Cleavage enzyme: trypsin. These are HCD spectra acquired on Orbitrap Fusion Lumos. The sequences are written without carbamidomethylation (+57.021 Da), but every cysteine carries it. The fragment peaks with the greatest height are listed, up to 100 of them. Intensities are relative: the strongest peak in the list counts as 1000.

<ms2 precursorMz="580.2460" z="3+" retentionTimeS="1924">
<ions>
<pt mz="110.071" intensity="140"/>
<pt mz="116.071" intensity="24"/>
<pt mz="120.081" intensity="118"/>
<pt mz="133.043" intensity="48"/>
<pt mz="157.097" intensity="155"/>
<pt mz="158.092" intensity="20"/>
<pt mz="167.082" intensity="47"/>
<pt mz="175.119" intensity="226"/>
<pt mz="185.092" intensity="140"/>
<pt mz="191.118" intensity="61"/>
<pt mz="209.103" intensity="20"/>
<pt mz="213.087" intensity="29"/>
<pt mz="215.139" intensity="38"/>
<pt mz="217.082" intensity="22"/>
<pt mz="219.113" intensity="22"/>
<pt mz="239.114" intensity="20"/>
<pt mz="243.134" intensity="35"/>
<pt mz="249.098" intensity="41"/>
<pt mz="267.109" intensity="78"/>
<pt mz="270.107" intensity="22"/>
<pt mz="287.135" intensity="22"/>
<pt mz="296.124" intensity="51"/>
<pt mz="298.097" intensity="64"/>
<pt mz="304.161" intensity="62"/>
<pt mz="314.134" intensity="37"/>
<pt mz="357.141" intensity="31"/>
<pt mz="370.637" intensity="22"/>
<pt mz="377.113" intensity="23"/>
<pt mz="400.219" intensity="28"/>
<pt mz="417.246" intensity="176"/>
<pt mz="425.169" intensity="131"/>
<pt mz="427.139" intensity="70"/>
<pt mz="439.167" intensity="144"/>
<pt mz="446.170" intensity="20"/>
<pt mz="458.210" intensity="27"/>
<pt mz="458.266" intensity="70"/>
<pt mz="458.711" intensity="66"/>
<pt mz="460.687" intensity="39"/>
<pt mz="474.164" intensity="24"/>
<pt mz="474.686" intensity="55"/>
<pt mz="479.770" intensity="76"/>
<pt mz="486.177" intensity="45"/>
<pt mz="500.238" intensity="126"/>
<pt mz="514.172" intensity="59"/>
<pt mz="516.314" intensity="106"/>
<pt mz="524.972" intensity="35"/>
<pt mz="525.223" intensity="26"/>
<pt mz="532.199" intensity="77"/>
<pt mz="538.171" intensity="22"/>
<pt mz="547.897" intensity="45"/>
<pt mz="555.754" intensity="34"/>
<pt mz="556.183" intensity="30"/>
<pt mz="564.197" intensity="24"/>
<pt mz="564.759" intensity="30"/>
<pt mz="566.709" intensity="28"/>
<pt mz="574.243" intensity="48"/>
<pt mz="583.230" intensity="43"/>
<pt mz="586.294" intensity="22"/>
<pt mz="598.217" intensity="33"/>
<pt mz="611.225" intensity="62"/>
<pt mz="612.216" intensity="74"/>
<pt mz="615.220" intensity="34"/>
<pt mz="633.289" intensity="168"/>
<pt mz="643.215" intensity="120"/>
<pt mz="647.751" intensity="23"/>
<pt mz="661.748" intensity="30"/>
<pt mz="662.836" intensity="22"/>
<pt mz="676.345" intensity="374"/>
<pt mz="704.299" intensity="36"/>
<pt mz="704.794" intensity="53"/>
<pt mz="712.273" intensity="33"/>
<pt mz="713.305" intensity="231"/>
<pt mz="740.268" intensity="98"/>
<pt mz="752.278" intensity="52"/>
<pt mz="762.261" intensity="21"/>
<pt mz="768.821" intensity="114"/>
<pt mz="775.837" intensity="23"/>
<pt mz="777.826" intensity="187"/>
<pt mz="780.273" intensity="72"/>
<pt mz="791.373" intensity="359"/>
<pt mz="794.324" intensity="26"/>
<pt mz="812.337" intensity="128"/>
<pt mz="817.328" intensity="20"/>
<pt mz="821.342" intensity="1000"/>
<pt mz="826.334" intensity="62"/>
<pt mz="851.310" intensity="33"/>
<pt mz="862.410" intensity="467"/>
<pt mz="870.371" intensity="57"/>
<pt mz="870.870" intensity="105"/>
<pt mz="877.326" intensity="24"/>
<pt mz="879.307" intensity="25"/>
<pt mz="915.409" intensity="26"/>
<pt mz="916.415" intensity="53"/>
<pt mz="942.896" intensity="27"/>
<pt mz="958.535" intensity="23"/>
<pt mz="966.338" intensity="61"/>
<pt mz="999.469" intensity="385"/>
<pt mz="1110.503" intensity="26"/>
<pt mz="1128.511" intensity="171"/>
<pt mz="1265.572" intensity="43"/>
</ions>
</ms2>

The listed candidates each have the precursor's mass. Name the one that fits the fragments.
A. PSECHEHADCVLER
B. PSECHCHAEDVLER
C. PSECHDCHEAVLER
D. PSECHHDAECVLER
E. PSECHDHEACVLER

Selected: A, PSECHEHADCVLER. Matching the b and y ions to the spectrum gives 28 for A, 17 for B, 17 for C, 19 for D and 19 for E.

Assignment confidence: 99%
Explained peaks: 821.342 is y13 2+; 862.410 is y7; 999.469 is y8; 676.345 is y5; 791.373 is y6; 713.305 is y11 2+; 175.119 is y1; 777.826 is y12 2+; 417.246 is y3; 1128.511 is y9; 633.289 is y10 2+; 157.097 is a2; 439.167 is b7 2+; 110.071 is immonium H; 185.092 is b2; 812.337 is y13-H2O 2+; 500.238 is y8 2+; 768.821 is y12-H2O 2+; 516.314 is y4; 740.268 is b6; 267.109 is int. HE; 532.199 is b9 2+; 612.216 is b10 2+; 427.139 is int. ECH; 298.097 is int. CH; 304.161 is y2; 611.225 is b5; 514.172 is int. SECH; 474.686 is b8 2+; 704.794 is y11-NH3 2+; 296.124 is b3-H2O; 574.243 is parent-H2O 3+; 133.043 is immonium C(cam); 167.082 is b2-H2O; 547.897 is y13 3+; 583.230 is a5; 1265.572 is y10; 249.098 is int. HE-H2O; 215.139 is int. LE-CO; 314.134 is b3; 704.299 is y11-H2O 2+; 243.134 is int. LE; 555.754 is y9-H2O 2+; 712.273 is a6; 661.748 is b11 2+; 556.183 is int. ECHE; 564.759 is y9 2+; 400.219 is y3-NH3; 1110.503 is y9-H2O; 877.326 is b7; 474.164 is b4; 564.197 is int. CHEH; 377.113 is int. SEC; 287.135 is y2-NH3; 370.637 is b6 2+; 217.082 is int. SE; 446.170 is a4; 158.092 is y1-NH3; 239.114 is int. HE-CO; 209.103 is int. HA